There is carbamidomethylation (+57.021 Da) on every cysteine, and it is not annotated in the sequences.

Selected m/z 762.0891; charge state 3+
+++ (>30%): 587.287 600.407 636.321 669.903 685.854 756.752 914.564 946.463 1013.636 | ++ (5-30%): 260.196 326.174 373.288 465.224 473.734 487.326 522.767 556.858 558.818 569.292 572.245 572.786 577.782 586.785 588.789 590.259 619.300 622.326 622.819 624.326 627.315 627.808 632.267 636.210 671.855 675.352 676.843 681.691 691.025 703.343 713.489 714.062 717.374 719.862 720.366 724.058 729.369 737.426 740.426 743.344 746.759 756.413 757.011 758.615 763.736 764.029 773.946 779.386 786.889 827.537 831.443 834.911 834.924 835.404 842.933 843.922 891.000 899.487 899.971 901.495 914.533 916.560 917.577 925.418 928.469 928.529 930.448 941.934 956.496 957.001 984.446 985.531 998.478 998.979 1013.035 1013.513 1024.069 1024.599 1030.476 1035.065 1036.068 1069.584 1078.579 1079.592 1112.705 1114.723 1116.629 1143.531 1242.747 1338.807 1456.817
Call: KSVDCLKDPEVVSNILNILK 0.99
Modifications: only the fixed ones
Chemical formula: C100H174N26O32S
Precursor error: -2.3 ppm
Intensity explained: 65%
Bonds covered: 17 of 19
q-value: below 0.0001
Fragment ions:
260.196,y2
373.288,y3
487.326,y4
600.407,y5
713.489,y6
827.537,y7
914.564,y8
1013.636,y9
1112.705,y10
556.858,y10++
1338.807,y12
669.903,y12++
985.531,y17++
1035.065,y18++
1078.579,y19++
590.259,b5
703.343,b6
831.443,b7
946.463,b8
473.734,b8++
586.785,b10++
636.321,b11++
685.854,b12++
729.369,b13++
842.933,b15++
899.487,b16++
956.496,b17++
1013.035,b18++
1069.584,b19++
572.245,b5-H2O
928.469,b8-H2O
465.224,b8-NH3++
577.782,b10-H2O++
627.315,b11-H2O++
627.808,b11-NH3++
676.843,b12-H2O++
720.366,b13-H2O++
675.352,a6
756.413,precursor-NH3+++
587.287,b10++ isotope
756.752,precursor-NH3+++ isotope
957.001,b17++ isotope

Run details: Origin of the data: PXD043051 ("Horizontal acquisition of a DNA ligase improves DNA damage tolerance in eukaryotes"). Species of origin: Adineta vaga. The sample: material: whole animal soluble protein extract. The peptides result from digestion with trypsin. Data acquired on timsTOF Pro.